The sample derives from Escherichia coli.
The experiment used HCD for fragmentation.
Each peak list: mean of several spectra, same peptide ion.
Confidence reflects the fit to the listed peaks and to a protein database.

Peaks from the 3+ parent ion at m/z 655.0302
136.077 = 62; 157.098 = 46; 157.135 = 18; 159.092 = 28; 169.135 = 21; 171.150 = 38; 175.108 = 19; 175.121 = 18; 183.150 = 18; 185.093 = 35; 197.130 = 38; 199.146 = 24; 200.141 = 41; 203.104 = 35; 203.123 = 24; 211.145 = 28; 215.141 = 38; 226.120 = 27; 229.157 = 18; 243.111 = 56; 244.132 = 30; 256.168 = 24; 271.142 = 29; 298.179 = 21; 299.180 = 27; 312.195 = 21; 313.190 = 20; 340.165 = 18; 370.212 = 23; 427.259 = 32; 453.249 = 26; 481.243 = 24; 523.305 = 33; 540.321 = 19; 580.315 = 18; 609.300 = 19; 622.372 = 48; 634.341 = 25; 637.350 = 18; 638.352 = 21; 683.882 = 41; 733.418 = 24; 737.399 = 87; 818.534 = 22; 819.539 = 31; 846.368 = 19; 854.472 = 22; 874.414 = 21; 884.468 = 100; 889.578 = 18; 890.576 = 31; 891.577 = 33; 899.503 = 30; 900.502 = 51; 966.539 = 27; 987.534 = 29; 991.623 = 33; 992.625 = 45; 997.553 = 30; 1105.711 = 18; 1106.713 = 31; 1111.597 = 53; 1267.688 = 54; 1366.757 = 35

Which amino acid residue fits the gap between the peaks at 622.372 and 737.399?
The gap comes to 115.027. The residue that fits is aspartate (D), residue mass 115.027.

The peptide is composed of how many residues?
18 amino acid residues.

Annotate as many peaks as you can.
y4+ at 523.305; y5+ at 622.372; y6+ at 737.399; y7+ at 884.468; y8+ at 997.553; y9+ at 1111.597; y11+ at 1267.688; y12+ at 1366.757; y12++ at 683.882; y13++ at 733.418; y15++ at 854.472; b2+ at 157.098; b3+ at 256.168; b4+ at 370.212; b10+ at 966.539; b5-NH3+ at 481.243; b6-NH3+ at 580.315; VV-CO internal at 171.150; VV internal at 199.146; NQ internal at 243.111; GVN internal at 271.142; imm. Y at 136.077

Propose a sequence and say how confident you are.
VGVNQVVGVNLFDVYRGK - 0.99

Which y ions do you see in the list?
y4, y5, y6, y7, y8, y9, y11, y12, y13 and y15.

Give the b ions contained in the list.
b2, b3, b4 and b10.

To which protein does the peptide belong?
Phenylalanine--tRNA ligase beta subunit (pheT, P07395), residues 730 to 747.